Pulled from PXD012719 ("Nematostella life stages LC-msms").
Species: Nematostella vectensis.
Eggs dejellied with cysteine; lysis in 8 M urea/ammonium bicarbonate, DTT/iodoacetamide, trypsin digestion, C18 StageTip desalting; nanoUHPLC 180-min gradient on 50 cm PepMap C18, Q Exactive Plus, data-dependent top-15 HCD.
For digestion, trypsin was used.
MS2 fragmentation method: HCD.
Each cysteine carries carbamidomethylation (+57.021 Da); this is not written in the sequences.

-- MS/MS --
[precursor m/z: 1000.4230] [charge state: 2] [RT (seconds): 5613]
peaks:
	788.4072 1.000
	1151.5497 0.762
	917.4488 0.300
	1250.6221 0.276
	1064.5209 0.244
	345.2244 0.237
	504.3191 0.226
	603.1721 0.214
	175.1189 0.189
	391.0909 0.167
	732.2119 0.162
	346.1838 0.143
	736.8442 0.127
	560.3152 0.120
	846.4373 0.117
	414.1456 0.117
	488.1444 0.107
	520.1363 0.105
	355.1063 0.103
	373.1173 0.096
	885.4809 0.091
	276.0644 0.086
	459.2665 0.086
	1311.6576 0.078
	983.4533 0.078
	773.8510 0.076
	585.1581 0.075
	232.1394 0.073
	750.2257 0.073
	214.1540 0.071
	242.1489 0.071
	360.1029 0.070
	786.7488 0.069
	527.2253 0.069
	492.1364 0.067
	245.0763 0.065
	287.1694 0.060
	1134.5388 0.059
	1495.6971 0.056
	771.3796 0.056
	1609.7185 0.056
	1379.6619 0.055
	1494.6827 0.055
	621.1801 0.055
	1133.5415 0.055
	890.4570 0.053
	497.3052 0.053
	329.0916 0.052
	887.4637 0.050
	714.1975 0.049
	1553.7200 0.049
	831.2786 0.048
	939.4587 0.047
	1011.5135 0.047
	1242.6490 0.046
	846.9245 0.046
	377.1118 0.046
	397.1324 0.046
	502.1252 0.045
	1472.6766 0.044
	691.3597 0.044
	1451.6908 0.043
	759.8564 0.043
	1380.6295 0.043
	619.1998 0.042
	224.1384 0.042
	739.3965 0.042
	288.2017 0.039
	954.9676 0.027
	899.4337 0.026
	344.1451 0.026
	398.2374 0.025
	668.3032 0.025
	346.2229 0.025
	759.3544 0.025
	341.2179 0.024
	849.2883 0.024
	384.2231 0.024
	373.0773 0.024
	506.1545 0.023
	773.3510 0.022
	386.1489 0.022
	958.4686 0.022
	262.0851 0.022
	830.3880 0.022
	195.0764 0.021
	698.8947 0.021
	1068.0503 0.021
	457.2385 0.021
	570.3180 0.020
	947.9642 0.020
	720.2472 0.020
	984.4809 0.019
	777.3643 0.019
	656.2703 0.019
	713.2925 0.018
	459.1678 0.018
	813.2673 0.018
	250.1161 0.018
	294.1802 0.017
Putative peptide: ETCDDEVSFEPMTLNGR, secure, 99%
PTMs: only the fixed ones
Theoretical neutral mass: 1998.8299 Da
Precursor error: +0.8 ppm
Backbone bonds with an ion: 14 of 16
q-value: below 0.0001
From protein: Neurexin-4 (NEMVEDRAFT_v1g240263, A7RRW5)
Peak identities: y1 175.1189, y2 232.1394, y3 346.1838, y4 459.2665, y5 560.3152, y6 691.3597, y7 788.4072, y8 917.4488, y9 1064.5209, y10 1151.5497, y11 1250.6221, y12 1379.6619, y13 1494.6827, y14 1609.7185, b4 506.1545, b5 621.1801, b6 750.2257, b7 849.2883, y7-NH3 771.3796, y8-H2O 899.4337, y10-H2O 1133.5415, y10-NH3 1134.5388, b3-H2O 373.1173, b4-H2O 488.1444, b5-H2O 603.1721, b6-H2O 732.2119, b7-H2O 831.2786, int DE 245.0763, int TC 262.0851, int CD 276.0644, int DEV 344.1451, int DDE 360.1029, int TCD 377.1118, int CDD 391.0909, int TCDD 492.1364, int CDDE 520.1363, y13 isotope 1495.6971